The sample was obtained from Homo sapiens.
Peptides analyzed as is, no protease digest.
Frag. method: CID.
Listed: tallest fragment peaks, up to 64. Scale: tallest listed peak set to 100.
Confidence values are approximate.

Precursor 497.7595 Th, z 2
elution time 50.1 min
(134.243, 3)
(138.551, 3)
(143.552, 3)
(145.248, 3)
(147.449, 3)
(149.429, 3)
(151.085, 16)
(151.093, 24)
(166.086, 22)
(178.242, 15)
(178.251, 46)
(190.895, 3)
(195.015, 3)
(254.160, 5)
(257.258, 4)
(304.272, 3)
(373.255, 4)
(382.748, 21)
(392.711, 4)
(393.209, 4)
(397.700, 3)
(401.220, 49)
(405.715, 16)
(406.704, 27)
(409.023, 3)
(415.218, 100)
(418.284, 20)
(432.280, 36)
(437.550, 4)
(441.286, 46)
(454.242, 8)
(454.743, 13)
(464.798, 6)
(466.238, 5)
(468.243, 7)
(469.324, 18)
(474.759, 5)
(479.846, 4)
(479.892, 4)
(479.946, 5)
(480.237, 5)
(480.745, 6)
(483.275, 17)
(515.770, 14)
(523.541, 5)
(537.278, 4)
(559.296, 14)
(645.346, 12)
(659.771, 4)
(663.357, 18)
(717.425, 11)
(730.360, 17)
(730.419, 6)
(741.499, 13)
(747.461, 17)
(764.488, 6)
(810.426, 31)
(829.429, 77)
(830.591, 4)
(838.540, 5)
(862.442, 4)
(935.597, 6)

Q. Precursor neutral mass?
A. M = (m/z − 1.00728) × 2 = 993.504 Da.

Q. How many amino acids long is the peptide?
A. The peptide is 9 residues long.

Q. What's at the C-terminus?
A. F (phenylalanine).

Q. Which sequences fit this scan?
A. SPFARGNVF
Reliability: almost certain, 99%

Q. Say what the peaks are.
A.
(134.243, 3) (n/a)
(138.551, 3) (n/a)
(143.552, 3) (n/a)
(145.248, 3) (n/a)
(147.449, 3) (n/a)
(149.429, 3) (n/a)
(151.085, 16) (n/a)
(151.093, 24) (n/a)
(166.086, 22) (y1)
(178.242, 15) (n/a)
(178.251, 46) (n/a)
(190.895, 3) (n/a)
(195.015, 3) (n/a)
(254.160, 5) (n/a)
(257.258, 4) (n/a)
(304.272, 3) (n/a)
(373.255, 4) (n/a)
(382.748, 21) (n/a)
(392.711, 4) (n/a)
(393.209, 4) (n/a)
(397.700, 3) (n/a)
(401.220, 49) (n/a)
(405.715, 16) (y7 2+)
(406.704, 27) (b8-NH3 2+)
(409.023, 3) (n/a)
(415.218, 100) (b8 2+)
(418.284, 20) (n/a)
(432.280, 36) (n/a)
(437.550, 4) (n/a)
(441.286, 46) (n/a)
(454.242, 8) (y8 2+)
(454.743, 13) (n/a)
(464.798, 6) (n/a)
(466.238, 5) (n/a)
(468.243, 7) (n/a)
(469.324, 18) (n/a)
(474.759, 5) (n/a)
(479.846, 4) (n/a)
(479.892, 4) (n/a)
(479.946, 5) (n/a)
(480.237, 5) (n/a)
(480.745, 6) (n/a)
(483.275, 17) (n/a)
(515.770, 14) (n/a)
(523.541, 5) (n/a)
(537.278, 4) (n/a)
(559.296, 14) (b5)
(645.346, 12) (n/a)
(659.771, 4) (n/a)
(663.357, 18) (y6)
(717.425, 11) (n/a)
(730.360, 17) (b7)
(730.419, 6) (n/a)
(741.499, 13) (n/a)
(747.461, 17) (n/a)
(764.488, 6) (n/a)
(810.426, 31) (y7)
(829.429, 77) (b8)
(830.591, 4) (n/a)
(838.540, 5) (n/a)
(862.442, 4) (n/a)
(935.597, 6) (n/a)

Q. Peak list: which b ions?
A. b5, b7 and b8.

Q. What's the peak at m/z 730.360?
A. m/z 730.360 represents b7, namely the first 7 residues (SPFARGN), charge 1+.

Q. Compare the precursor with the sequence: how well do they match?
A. With a calculated m/z of 497.7589, the error comes to +1.2 ppm.

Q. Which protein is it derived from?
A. Centrosome and spindle pole-associated protein 1 (CSPP1, Q1MSJ5), residues 747 to 755.